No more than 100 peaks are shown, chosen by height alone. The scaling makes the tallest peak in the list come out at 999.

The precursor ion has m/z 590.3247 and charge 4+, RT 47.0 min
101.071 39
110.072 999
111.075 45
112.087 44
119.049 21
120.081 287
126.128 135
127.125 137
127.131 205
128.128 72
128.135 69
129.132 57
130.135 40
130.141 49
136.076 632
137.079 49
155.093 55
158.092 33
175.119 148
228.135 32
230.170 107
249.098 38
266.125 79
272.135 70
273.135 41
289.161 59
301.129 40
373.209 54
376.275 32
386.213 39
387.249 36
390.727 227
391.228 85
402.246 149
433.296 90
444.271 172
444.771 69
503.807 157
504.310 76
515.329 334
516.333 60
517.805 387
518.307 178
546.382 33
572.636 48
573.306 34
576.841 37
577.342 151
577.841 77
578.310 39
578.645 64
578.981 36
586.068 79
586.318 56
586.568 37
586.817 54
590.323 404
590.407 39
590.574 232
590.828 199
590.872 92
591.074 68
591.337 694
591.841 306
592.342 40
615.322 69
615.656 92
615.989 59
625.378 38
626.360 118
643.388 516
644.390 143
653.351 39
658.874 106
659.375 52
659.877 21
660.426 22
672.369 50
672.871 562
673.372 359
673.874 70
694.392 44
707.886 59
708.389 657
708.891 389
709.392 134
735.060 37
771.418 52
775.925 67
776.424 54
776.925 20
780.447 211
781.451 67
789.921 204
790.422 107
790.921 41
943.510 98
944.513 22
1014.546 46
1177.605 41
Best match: (+229.16)-K(+229.16)GENFFYAYHQLLNR
How sure: 0.99
Mods: a TMT 6/10/11-plex tag on the N-terminus and a TMT 6/10/11-plex tag on K1; Formula: C105[13C]8H166N26[15N]2O27; Intensity explained: 78%; Bonds covered: 12 of 14; Source protein: Cryptocyanin (A0A0A6ZD98); Location: 241-255; Neutral mass: 2357.270 Da
Annotation: [(101.07, "Q immonium"), (110.07, "H immonium"), (111.08, "H immonium isotope"), (112.09, "R-NH3 immonium"), (120.08, "F immonium"), (126.13, "reporter ion"), (127.13, "reporter ion"), (127.13, "reporter ion"), (128.13, "reporter ion"), (128.14, "reporter ion"), (129.13, "reporter ion"), (130.14, "reporter ion"), (130.14, "reporter ion"), (136.08, "Y immonium"), (137.08, "Y immonium isotope"), (158.09, "y1-NH3"), (175.12, "y1"), (228.14, "internal LN"), (230.17, "tag ion"), (266.13, "internal HQ"), (272.14, "y2-NH3"), (273.14, "internal YH-CO"), (289.16, "y2"), (301.13, "internal YH"), (387.25, "b3^2+"), (390.73, "y6^2+"), (391.23, "y6^2+ isotope"), (402.25, "y3"), (444.27, "b4^2+"), (444.77, "b4^2+ isotope"), (515.33, "y4"), (516.33, "y4 isotope"), (517.81, "b5^2+"), (518.31, "b5^2+ isotope"), (572.64, "b10^3+"), (586.07, "precursor-NH3^4+"), (586.32, "precursor-NH3^4+ isotope"), (586.57, "precursor-NH3^4+ 2nd isotope"), (586.82, "precursor-NH3^4+ 3rd isotope"), (590.32, "precursor^4+"), (590.57, "precursor^4+ isotope"), (590.83, "precursor^4+ 2nd isotope"), (591.07, "precursor^4+ 3rd isotope"), (615.32, "b11^3+"), (615.66, "b11^3+ isotope"), (615.99, "b11^3+ 2nd isotope"), (626.36, "y5-NH3"), (643.39, "y5"), (644.39, "y5 isotope"), (672.87, "b7^2+"), (673.37, "b7^2+ isotope"), (673.87, "b7^2+ 2nd isotope"), (708.39, "b8^2+"), (708.89, "b8^2+ isotope"), (709.39, "b8^2+ 2nd isotope"), (780.45, "y6"), (781.45, "y6 isotope"), (789.92, "b9^2+"), (790.42, "b9^2+ isotope"), (790.92, "b9^2+ 2nd isotope"), (943.51, "y7"), (944.51, "y7 isotope"), (1014.55, "y8"), (1177.61, "y9")]

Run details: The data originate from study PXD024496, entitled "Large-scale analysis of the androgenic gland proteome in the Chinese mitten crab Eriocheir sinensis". Sample source (organism): Eriocheir sinensis. Conditions of this sample: material: androgenic gland. Proteins were proteolysed with trypsin. The measurements used Q Exactive HF as the mass spectrometer and HCD for fragmentation.